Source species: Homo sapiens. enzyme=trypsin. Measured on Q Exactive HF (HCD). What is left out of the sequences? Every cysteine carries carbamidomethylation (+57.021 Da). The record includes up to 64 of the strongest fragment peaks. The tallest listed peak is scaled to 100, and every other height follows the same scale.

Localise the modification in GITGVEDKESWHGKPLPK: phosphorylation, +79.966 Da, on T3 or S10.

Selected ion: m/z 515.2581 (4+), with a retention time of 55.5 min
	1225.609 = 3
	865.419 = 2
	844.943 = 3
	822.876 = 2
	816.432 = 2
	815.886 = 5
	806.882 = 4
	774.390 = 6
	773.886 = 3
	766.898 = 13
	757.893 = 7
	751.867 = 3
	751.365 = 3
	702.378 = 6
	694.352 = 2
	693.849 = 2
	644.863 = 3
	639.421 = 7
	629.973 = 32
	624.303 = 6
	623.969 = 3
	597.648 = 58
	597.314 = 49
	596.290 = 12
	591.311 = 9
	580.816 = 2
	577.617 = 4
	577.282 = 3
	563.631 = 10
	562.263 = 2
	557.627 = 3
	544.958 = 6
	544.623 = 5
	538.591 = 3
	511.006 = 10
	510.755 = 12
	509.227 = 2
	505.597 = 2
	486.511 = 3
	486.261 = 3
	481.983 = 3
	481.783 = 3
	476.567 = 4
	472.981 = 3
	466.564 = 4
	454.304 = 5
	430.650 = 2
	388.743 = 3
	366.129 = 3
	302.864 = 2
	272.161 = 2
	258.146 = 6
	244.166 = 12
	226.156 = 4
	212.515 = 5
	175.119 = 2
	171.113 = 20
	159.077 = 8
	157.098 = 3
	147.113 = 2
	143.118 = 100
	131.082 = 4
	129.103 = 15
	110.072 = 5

The site is S10, that is, GITGVEDKES[Phospho]WHGKPLPK. The signal assigned to y15+++ at 596.290, y12++ at 751.365 and y13++ at 815.886 is compatible with S10 and not with T3.

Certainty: very high, 99%
Marked peaks: y1 = 147.113 | y2 = 244.166 | y4 = 454.304 | y6 = 639.421 | y7++ = 388.743 | y8++ = 481.783 | y11++ = 693.849 | y12++ = 751.365 | y13++ = 815.886 | y14++ = 865.419 | y14+++ = 577.282 | y15+++ = 596.290 | y16+++ = 629.973 | b2 = 171.113 | b3 = 272.161 | y1-H2O = 129.103 | y2-H2O = 226.156 | y10-H3PO4++ = 580.816 | y11-H3PO4++ = 644.863 | y12-H3PO4++ = 702.378 | y13-H3PO4++ = 766.898 | y13-H2O++ = 806.882 | y14-H3PO4++ = 816.432 | y15-H3PO4++ = 844.943 | a2 = 143.118 | parent-H2O++++ = 510.755 | parent-NH3++++ = 511.006 | int(TG-CO) = 131.082 | int(GV) = 157.098 | int(TG) = 159.077 | int(KE) = 258.146 | Imm-H = 110.072 | y14+++ 13C = 577.617 | y11++ 13C = 694.352 | y12++ 13C = 751.867